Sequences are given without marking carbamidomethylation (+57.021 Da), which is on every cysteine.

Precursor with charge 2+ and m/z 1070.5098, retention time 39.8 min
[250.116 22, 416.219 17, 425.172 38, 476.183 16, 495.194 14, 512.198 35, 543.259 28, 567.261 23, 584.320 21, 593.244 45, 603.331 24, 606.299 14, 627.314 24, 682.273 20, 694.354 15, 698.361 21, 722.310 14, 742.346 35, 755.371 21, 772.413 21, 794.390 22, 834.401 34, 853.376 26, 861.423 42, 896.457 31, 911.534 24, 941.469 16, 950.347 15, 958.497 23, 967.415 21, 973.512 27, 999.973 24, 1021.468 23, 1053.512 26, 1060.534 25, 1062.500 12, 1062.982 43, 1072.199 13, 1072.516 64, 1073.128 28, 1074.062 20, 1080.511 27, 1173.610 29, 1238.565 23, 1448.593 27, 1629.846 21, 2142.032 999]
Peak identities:
973.512  y8
1060.534  y9
1173.610  y10
425.172  b4
512.198  b5
853.376  b8
967.415  b9
1080.511  b10
416.219  y4-NH3
1062.500  b10-H2O
Sequence: (pyro)-QDPTSVNQNLSLYYTQSAK
Certainty: 90%
Close rivals: nothing close
PTMs: cyclisation to pyroglutamate on the N-terminus
Mass error: -3.3 ppm
Matched intensity: 12%
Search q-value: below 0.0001
Measured neutral mass: 2139.005 Da
Residues the ladder does not order: Q1-T4, V6-Q8, L12-K19

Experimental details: This sample is of Flavobacterium johnsoniae origin. Proteins were subjected to digestion with trypsin. Data acquired on timsTOF Pro.